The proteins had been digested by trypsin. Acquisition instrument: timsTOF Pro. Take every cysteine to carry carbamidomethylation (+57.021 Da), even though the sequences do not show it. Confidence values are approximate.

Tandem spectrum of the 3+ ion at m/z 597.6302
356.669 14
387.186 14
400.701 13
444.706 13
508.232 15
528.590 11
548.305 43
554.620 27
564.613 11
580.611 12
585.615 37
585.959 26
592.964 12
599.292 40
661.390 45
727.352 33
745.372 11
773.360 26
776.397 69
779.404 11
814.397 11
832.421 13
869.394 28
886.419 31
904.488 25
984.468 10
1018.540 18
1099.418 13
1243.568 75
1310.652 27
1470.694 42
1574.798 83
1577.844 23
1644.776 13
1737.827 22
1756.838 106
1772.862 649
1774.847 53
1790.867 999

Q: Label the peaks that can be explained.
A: y5+ at 548.305, y6+ at 661.390, y8+ at 904.488, y13+ at 1574.798, b4+ at 508.232, b6+ at 773.360, b6++ at 387.186, b10+ at 1243.568, b12+ at 1470.694, b14+ at 1644.776, b7-H2O+ at 869.394, b12-NH3++ at 727.352, parent+ at 1790.867

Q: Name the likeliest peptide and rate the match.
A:
#1 ESYKQHNQDLINSSK: almost certain